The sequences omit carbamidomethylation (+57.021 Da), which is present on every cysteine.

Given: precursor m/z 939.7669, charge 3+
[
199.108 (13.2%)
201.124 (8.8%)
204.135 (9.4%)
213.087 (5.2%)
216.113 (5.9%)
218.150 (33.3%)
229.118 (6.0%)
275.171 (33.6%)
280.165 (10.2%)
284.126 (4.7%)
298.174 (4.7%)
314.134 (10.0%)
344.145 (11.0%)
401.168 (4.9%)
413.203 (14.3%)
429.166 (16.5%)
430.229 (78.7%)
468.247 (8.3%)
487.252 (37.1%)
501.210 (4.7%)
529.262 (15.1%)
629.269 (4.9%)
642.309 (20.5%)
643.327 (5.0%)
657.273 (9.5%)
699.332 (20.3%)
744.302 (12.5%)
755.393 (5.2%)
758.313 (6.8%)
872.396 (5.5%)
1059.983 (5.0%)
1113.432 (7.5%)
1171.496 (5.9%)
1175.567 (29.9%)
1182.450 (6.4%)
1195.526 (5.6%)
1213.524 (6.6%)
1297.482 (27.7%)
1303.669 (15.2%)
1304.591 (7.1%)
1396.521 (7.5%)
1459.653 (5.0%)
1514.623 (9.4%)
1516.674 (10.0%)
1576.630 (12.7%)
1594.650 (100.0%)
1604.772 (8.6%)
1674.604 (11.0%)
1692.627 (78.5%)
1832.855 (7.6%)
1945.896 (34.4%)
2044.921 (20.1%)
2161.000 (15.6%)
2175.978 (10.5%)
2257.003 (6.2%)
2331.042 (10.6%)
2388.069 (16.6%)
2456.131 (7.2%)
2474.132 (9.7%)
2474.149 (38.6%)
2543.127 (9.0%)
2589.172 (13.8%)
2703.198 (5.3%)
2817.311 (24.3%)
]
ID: unknown

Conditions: Biological source: Mus musculus. Experimental condition: strain: NOD; material: pancreatic islets. The proteins had been digested by trypsin. The instrument was timsTOF. Where isotope peaks gave a fragment's charge, it was converted to its singly charged m/z.